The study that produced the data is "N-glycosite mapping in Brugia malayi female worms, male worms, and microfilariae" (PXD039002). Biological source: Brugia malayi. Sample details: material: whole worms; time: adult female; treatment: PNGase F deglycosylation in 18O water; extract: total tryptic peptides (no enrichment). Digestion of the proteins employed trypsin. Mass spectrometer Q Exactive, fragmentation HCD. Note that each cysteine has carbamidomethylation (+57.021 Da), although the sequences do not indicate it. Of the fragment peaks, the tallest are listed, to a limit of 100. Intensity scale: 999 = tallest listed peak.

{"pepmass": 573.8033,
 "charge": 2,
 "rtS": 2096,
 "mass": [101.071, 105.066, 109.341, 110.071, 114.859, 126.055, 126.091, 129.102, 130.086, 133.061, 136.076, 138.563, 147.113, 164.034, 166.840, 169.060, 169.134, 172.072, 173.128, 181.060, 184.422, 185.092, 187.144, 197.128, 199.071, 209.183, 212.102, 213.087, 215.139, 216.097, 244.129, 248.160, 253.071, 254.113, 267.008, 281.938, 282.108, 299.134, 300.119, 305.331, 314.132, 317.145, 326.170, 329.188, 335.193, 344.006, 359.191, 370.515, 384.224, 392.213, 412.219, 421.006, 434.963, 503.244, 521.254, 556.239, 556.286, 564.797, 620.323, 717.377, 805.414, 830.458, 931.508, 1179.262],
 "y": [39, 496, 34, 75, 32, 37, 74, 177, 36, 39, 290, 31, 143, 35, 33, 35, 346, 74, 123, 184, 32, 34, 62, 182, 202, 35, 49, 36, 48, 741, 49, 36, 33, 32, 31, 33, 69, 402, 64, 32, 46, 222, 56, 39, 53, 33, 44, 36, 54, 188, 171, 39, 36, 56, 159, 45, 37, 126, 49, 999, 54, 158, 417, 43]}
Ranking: {"SQTLPVEGSTK": "99%"}
Chemical formula: C48H83N13O19
Precursor mass error: -0.7 ppm
Explained intensity: 67%
Backbone bonds with an ion: 9 of 10
Assignments:
717.377 y7
216.097 b2
931.508 y9
299.134 b3-H2O
169.134 internal PV-CO
317.145 b3
199.071 b2-NH3
392.213 y4
197.128 internal PV
129.102 y1-H2O
412.219 b4-H2O
521.254 y5
830.458 y8
147.113 y1
564.797 precursor-H2O²⁺
300.119 b3-NH3
187.144 internal TL-CO
503.244 y5-H2O
326.170 internal PVE
335.193 y3
620.323 y6
215.139 internal TL
359.191 y7²⁺
101.071 imm Q
248.160 y2
130.086 y1-NH3